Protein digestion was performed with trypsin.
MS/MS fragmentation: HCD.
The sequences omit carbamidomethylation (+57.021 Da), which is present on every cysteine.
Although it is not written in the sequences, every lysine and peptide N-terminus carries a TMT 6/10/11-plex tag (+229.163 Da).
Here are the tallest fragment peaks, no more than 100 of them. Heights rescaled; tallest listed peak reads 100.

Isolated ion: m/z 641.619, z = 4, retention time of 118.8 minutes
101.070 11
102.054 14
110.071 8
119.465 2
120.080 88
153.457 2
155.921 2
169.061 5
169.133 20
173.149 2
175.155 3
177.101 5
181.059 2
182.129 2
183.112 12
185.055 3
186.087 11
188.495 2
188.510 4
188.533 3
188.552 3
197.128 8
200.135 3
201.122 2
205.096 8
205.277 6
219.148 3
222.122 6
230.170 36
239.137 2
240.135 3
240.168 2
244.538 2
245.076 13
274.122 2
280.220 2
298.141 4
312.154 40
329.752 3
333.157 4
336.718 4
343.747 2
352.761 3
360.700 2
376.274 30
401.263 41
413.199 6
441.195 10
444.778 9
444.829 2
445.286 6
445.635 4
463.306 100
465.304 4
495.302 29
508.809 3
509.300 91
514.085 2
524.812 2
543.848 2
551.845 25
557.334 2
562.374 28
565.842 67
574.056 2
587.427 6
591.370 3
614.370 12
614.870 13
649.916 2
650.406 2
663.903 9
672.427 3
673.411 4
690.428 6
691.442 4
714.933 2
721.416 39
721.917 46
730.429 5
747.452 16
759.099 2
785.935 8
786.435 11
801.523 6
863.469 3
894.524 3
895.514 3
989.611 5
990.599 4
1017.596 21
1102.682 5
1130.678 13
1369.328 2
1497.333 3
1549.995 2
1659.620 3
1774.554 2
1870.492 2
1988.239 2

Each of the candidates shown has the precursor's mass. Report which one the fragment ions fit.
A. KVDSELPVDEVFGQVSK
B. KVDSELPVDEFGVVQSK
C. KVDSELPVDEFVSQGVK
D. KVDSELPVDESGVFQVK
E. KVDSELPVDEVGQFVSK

Answer: A

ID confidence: almost certain, 99%
What each peak is:
imm(Q): 101.070
imm(E): 102.054
imm(F): 120.080
int. PV-CO: 169.133
int. FG-CO: 177.101
int. GQ: 186.087
int. PV: 197.128
int. FG: 205.096
cleaved tag: 230.170
int. DE: 245.076
int. PVD: 312.154
int. FGQ: 333.157
y4-H2O^2: 336.718
b2^2: 343.747
y1: 376.274
b3^2: 401.263
int. PVDE: 441.195
b4^2: 444.778
b4^2+i: 445.286
y2: 463.306
b5^2: 509.300
b6-NH3^2: 557.334
y3: 562.374
b6^2: 565.842
b1: 587.427
b7^2: 614.370
b7^2+i: 614.870
b8^2: 663.903
y4-H2O: 672.427
y4-NH3: 673.411
y4: 690.428
y4+i: 691.442
b9^2: 721.416
b9^2+i: 721.917
y5-NH3: 730.429
y5: 747.452
b10^2: 785.935
b10^2+i: 786.435
b3: 801.523
y6: 894.524
y6+i: 895.514
a5: 989.611
a5+i: 990.599
b5: 1017.596
a6: 1102.682
b6: 1130.678